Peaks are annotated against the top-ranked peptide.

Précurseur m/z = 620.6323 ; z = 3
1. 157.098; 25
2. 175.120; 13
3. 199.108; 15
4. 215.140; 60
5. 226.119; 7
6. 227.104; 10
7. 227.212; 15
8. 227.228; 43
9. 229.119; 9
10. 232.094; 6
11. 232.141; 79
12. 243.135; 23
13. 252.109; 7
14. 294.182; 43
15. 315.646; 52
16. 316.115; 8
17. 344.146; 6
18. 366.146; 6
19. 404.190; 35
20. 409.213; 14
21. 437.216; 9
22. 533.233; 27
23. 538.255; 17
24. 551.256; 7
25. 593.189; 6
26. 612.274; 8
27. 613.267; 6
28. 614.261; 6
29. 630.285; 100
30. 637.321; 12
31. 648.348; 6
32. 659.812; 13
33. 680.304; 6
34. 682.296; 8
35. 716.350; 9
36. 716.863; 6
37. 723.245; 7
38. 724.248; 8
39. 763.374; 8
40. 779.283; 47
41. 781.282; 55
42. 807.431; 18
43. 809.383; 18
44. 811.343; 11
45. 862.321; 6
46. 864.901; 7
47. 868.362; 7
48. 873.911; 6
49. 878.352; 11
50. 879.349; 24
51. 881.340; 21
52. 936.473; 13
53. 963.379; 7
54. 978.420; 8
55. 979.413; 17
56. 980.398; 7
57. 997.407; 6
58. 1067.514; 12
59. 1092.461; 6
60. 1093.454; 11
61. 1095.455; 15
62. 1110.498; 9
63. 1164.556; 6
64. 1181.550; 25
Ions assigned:
ion	m/z
a2+	215.140
b2+	243.135
y2+	294.182
int(EAD)	316.115
int(VED)	344.146
y3+	409.213
int(ADLH)	437.216
y4+	538.255
y5+	637.321
y11++	659.812
y12++	716.350
y7+	807.431
y14++	809.383
y15-H2O++	864.901
y15++	873.911
y8+	936.473
y9+	1067.514
b10-NH3+	1093.454
b10+	1110.498
y10+	1181.550
Proposed peptide: LEADLHNMQ[Deamidated]GLVEDFK
Probability: 0.99
Mods: deamidation on Q9; Chemical formula: C81H126N20O28S; Theoretical neutral mass: 1858.8771 Da; Precursor mass error: -1.1 ppm; Source protein: Keratin, type II cytoskeletal 8 (krt8, Q6NWF6); Species: Danio rerio; Order taken from the database: A3-D4, F15-K16

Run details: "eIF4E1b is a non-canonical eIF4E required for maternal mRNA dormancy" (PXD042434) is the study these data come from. Sample origin: Danio rerio. Proteins were digested with trypsin. Method used for fragmentation: HCD.